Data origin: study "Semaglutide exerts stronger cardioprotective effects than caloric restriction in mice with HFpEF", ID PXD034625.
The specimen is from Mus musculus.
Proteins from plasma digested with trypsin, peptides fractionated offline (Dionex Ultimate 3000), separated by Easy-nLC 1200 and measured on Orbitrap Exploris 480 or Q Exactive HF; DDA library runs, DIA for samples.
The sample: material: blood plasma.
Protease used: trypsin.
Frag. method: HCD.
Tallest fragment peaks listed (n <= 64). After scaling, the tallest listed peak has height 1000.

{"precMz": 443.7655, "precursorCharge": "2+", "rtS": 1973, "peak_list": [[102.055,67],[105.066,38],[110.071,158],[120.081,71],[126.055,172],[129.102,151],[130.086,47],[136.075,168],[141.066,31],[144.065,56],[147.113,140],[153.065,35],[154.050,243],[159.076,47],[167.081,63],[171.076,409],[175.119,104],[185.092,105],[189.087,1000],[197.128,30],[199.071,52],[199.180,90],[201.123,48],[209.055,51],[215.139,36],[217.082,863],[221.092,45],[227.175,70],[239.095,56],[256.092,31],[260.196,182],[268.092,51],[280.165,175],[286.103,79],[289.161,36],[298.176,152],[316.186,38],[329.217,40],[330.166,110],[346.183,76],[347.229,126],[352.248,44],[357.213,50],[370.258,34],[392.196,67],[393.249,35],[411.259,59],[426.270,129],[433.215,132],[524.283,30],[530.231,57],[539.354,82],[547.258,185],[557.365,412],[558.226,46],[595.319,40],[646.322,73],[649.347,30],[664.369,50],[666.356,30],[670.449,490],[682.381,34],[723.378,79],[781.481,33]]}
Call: SEILPSLK 98%
Modifications: none; Chemical formula: C40H71N9O13; Mass error: -0.8 ppm; Matched intensity: 60%; Bond coverage: 5 of 7; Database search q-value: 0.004; Species: Mus musculus
Assigned peaks: 189.087 = a_2, 217.082 = b_2, 670.449 = y_6, 557.365 = y_5, 260.196 = y_2, 280.165 = int. LPS-H2O, 298.176 = int. LPS, 129.102 = y_1-H2O, 147.113 = y_1, 426.270 = y_4-H2O, 347.229 = y_3, 330.166 = b_3, 185.092 = int. PS, 199.180 = int. IL-CO, 539.354 = y_5-H2O, 227.175 = int. IL, 102.055 = immonium E, 167.081 = int. PS-H2O, 411.259 = int. ILPS, 199.071 = b_2-H2O, 201.123 = int. SL, 130.086 = y_1-NH3, 329.217 = y_3-H2O, 781.481 = y_7-H2O